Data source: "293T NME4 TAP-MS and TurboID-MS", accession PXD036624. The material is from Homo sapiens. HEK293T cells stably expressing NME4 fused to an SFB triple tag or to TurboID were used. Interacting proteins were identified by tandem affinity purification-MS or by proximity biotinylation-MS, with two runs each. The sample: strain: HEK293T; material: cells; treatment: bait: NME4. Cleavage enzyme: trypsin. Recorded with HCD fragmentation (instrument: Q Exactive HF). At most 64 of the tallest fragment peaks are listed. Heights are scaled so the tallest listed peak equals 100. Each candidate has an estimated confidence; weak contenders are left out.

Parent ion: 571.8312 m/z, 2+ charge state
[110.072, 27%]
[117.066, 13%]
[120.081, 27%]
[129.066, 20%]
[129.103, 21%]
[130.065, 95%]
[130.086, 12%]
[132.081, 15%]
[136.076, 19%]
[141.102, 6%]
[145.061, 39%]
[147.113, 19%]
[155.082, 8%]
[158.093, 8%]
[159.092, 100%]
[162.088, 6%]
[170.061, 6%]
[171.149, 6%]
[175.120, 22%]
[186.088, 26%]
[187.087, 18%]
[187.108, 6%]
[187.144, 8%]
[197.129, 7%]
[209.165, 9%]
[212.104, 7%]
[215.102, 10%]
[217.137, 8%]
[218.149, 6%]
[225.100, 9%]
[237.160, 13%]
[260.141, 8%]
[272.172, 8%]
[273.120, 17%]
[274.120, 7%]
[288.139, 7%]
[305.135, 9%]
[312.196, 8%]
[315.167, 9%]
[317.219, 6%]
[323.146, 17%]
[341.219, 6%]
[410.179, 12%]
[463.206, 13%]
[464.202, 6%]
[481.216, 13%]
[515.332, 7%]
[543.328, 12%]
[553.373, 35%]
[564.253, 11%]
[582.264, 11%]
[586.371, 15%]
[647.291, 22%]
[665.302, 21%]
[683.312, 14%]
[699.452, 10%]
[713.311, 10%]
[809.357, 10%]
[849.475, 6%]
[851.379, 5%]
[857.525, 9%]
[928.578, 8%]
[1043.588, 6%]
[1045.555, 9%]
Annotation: y1 (175.120) | y4 (515.332) | y5 (586.371) | y6 (699.452) | y8 (857.525) | y10 (1043.588) | b2 (215.102) | y1-NH3 (158.093) | a2 (187.108)
Proposed sequence: VN[+0.9840]AGTLAVLQR
Certainty: very likely
Not ruled out: none
Elemental formula: C49H87N15O16
Calculated mass: 1141.6455 Da
Mass error: +2.0 ppm
Backbone bonds with an ion: 7 of 10
Protein: von Willebrand factor A domain-containing protein 8 (VWA8, A3KMH1)
Position in protein: 519-529
Measured neutral mass: 1141.648 Da